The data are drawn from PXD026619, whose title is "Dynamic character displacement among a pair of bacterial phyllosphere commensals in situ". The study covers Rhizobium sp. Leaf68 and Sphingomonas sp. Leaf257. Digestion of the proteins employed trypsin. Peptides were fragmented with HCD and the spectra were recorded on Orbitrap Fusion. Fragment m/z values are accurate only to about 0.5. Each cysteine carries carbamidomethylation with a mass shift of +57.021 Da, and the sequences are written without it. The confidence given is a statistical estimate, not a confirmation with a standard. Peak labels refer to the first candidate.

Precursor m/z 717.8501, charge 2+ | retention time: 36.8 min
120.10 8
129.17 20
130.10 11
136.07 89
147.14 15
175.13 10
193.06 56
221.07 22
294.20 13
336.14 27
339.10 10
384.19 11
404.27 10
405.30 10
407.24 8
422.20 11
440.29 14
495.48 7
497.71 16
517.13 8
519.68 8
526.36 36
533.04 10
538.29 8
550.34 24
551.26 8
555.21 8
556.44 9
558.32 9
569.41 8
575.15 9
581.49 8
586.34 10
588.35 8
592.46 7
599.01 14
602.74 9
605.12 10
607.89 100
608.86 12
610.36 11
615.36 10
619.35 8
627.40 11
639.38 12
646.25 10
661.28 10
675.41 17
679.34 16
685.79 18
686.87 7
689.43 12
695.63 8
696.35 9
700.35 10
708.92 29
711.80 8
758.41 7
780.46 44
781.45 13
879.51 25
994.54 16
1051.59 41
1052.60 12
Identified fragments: {"y1": 147.14, "y2": 294.20, "y3": 422.20, "y4": 550.34, "y5": 679.34, "y6": 780.46, "y7": 879.51, "y7++": 440.29, "y8": 994.54, "y9": 1051.59, "y9++": 526.36, "y10++": 607.89, "y11++": 689.43, "b2": 221.07, "b3": 384.19, "y1-H2O": 129.17, "y3-H2O": 404.27, "b5-H2O": 538.29, "a2": 193.06, "p-H2O++": 708.92, "imm F": 120.10, "imm Y": 136.07, "y4 M+1": 551.26, "y6 M+1": 781.45, "y9 M+1": 1052.60}
Leading candidate: GYYGDVTEKQFK [high]
Molecular formula: C66H95N15O21
Theoretical neutral mass: 1433.6827 Da
Precursor error: +2.1 ppm
Share of listed intensity explained: 62%
Bonds covered: 11 of 11
Neutral mass: 1433.686 Da
Order not fixed by the main ion series: none